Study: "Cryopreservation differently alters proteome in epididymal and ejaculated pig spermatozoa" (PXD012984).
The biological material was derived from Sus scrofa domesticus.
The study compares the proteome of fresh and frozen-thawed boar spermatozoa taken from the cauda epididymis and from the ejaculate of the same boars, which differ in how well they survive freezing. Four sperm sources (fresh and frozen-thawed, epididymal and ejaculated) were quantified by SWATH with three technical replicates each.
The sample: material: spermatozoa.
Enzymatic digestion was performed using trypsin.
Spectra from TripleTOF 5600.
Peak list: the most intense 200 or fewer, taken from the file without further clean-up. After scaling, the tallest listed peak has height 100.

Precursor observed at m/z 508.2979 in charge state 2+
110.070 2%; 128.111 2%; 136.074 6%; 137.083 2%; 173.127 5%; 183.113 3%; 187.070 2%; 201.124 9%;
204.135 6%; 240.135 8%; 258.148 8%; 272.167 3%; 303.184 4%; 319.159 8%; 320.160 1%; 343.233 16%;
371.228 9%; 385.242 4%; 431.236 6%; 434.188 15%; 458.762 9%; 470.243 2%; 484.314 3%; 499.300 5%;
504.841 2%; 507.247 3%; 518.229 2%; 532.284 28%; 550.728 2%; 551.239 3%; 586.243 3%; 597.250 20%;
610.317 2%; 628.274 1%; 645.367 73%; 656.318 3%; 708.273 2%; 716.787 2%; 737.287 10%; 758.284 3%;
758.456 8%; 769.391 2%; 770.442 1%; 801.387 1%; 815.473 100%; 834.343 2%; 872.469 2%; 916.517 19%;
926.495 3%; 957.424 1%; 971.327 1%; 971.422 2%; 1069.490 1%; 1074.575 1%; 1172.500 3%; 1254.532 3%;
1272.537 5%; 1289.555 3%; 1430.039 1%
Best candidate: VTGIITQGAR
Reliability: 0.99
Modified residues: none
Theoretical neutral mass: 1014.5822 Da
Precursor error: -0.9 ppm
Share of listed intensity explained: 70%
Cleavages seen: 7 of 9
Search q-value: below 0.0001
Order not fixed by the main ion series: Q7-G8, A9-R10
Matched peaks: y8 815.473, y6 645.367, y5 532.284, y9 916.517, a4 343.233, b4 371.228, b2 201.124, y9++ 458.762, b3 258.148, b3-H2O 240.135, y7 758.456, y4 431.236, a2 173.127, precursor-H2O++ 499.300, int. TGII 385.242, b5 484.314, b2-H2O 183.113, b8 770.442